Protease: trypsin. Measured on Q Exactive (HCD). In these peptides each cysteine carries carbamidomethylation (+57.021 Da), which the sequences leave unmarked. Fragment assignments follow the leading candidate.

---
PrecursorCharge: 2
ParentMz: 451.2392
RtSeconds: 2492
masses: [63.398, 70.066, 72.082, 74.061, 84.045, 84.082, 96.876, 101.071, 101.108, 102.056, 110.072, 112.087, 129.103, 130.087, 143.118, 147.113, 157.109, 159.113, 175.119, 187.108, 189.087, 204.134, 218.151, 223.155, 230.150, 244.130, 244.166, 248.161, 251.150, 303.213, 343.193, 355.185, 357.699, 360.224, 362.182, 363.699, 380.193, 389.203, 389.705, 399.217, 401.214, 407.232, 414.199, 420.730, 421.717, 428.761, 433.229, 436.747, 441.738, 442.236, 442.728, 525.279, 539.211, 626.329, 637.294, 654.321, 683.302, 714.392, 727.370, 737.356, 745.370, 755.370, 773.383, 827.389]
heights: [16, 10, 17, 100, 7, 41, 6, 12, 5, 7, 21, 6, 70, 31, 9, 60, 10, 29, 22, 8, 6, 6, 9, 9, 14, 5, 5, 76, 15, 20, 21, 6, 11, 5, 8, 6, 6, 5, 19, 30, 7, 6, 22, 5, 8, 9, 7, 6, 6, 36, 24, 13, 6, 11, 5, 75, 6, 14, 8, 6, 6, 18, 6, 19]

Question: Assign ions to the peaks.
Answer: 70.066 (immonium P), 74.061 (immonium T), 84.045 (immonium E-H2O), 84.082 (immonium K-NH3), 101.108 (immonium K), 102.056 (immonium E), 112.087 (immonium R-NH3), 129.103 (y1-H2O), 130.087 (y1-NH3), 147.113 (y1), 230.150 (y2-H2O), 248.161 (y2), 442.236 (p-H2O^2+), 442.728 (p-NH3^2+), 525.279 (b5), 626.329 (a6), 637.294 (b6-NH3), 654.321 (b6), 727.370 (a7), 737.356 (b7-H2O), 745.370 (y7), 755.370 (b7)

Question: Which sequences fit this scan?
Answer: RPEAAETK
Confidence in the match: 0.98

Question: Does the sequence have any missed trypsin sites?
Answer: Count: 0.